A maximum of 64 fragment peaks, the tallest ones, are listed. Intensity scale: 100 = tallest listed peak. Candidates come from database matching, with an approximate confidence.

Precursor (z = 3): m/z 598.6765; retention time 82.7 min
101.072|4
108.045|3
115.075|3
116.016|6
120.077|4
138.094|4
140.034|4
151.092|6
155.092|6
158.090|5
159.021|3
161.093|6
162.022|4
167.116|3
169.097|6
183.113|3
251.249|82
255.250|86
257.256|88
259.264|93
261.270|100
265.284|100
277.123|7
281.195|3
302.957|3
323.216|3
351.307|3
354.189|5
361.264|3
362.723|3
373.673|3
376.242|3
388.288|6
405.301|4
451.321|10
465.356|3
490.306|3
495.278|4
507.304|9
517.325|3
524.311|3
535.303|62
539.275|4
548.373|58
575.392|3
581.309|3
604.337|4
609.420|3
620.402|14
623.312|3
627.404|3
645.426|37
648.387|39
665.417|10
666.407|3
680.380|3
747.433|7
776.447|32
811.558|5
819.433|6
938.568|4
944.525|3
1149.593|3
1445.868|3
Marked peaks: {"y1+ +K[+304.2071]": 451.321, "y2+ +P": 548.373, "y3+ +P": 645.426, "y3++": 323.216, "b2+ +[+304.2071]-TE": 535.303, "b3+ +I": 648.387, "b4+ +Q": 776.447, "b7+ +VNC[+57.0215]": 1149.593, "a2+": 507.304, "immonium Q": 101.072}
Candidate: [+304.2071]-TEIQVNC[+57.0215]PPK[+304.2071]
Assignment confidence: firm
Modified residues: a TMTpro tag on the N-terminus, carbamidomethylation on C7 and a TMTpro tag on K10 | Chemical formula: C66[13C]14H134N16[15N]4O23S | Precursor error: +4.1 ppm | Share of listed intensity explained: 25% | Bond coverage: 6 of 9 | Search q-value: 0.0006

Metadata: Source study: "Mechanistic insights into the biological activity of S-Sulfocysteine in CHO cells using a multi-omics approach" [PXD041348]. The material is from Cricetulus griseus. Experimental condition: run type: fraction series; strain: CHO-K1 GS; material: cells; extract: tryptic peptides, high pH reversed-phase fraction; fraction: fraction 2. Peptides were produced with trypsin as the protease. Instrument = timsTOF Pro.